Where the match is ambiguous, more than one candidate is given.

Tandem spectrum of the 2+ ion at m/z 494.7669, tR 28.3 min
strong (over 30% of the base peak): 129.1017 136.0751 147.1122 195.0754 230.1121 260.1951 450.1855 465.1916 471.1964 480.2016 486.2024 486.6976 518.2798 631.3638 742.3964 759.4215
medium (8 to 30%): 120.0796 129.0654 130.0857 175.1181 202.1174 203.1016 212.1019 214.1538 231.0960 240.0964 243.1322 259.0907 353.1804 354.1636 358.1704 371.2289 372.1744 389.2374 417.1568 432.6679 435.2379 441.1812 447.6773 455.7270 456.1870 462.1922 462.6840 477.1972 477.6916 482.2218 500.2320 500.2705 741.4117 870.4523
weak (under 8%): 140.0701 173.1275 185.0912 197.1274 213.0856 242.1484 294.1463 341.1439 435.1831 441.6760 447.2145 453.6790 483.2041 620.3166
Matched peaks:
147.11 y1
260.20 y2
389.24 y3
518.28 y4
631.36 y5
759.42 y6
230.11 b2
358.17 b3
129.10 y1-H2O
130.09 y1-NH3
371.23 y3-H2O
500.27 y4-H2O
741.41 y6-H2O
742.40 y6-NH3
870.45 y7-NH3
435.24 y7-H2O++
212.10 b2-H2O
213.09 b2-NH3
341.14 b3-NH3
202.12 a2
354.16 LEE-H2O internal
372.17 LEE internal
500.23 QLEE internal
ID: TQQLEELK
Assignment confidence: 50%
Next best: TQQIEELK (confidence 50%)

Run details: Species of origin: Mus musculus. Proteolysis was carried out with trypsin. For these measurements the instrument was Q Exactive HF and fragmentation was done by HCD.